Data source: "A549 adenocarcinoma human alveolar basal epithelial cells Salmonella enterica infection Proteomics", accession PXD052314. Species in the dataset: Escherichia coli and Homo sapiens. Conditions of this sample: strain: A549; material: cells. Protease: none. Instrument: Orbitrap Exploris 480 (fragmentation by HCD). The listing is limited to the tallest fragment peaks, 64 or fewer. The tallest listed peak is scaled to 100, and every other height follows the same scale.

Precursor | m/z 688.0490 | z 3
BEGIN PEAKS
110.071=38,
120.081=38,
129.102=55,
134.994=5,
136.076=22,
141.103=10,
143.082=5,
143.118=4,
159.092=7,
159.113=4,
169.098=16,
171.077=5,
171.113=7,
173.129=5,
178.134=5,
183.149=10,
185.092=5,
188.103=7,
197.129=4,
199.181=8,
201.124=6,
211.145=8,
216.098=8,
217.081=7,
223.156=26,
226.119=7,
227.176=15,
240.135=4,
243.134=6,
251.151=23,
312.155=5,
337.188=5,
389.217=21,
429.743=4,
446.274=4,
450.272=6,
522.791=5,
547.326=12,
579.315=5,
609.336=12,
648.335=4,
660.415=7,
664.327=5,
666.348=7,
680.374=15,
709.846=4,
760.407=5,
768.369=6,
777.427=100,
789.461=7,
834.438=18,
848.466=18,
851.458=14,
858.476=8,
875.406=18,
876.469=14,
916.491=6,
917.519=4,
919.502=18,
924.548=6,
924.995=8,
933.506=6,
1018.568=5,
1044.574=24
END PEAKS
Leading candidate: PLPPAAIESPAVAAPAYSRAL
Confidence: secure, 99%
Modified residues: none; Calculated mass: 2061.1259 Da; Precursor mass error: -0.3 ppm; Organism: Homo sapiens; Measured neutral mass: 2061.125 Da
Peak labels:
BEGIN PEAKS
110.071=38 <unknown>,
120.081=38 <unknown>,
129.102=55 <unknown>,
134.994=5 <unknown>,
136.076=22 <Y immonium>,
141.103=10 <unknown>,
143.082=5 <unknown>,
143.118=4 <unknown>,
159.092=7 <unknown>,
159.113=4 <unknown>,
169.098=16 <unknown>,
171.077=5 <unknown>,
171.113=7 <unknown>,
173.129=5 <unknown>,
178.134=5 <unknown>,
183.149=10 <a2>,
185.092=5 <unknown>,
188.103=7 <unknown>,
197.129=4 <unknown>,
199.181=8 <unknown>,
201.124=6 <unknown>,
211.145=8 <b2>,
216.098=8 <unknown>,
217.081=7 <unknown>,
223.156=26 <unknown>,
226.119=7 <unknown>,
227.176=15 <unknown>,
240.135=4 <internal PAA>,
243.134=6 <unknown>,
251.151=23 <unknown>,
312.155=5 <unknown>,
337.188=5 <internal PPAA>,
389.217=21 <y7^2>,
429.743=4 <unknown>,
446.274=4 <y4>,
450.272=6 <internal PPAAI>,
522.791=5 <unknown>,
547.326=12 <b6>,
579.315=5 <internal PPAAIE>,
609.336=12 <y5>,
648.335=4 <unknown>,
660.415=7 <b7>,
664.327=5 <unknown>,
666.348=7 <unknown>,
680.374=15 <y6>,
709.846=4 <unknown>,
760.407=5 <y7-NH3>,
768.369=6 <unknown>,
777.427=100 <y7>,
789.461=7 <unknown>,
834.438=18 <unknown>,
848.466=18 <y8>,
851.458=14 <unknown>,
858.476=8 <b9-H2O>,
875.406=18 <unknown>,
876.469=14 <unknown>,
916.491=6 <unknown>,
917.519=4 <unknown>,
919.502=18 <y9>,
924.548=6 <unknown>,
924.995=8 <unknown>,
933.506=6 <unknown>,
1018.568=5 <y10>,
1044.574=24 <b11>
END PEAKS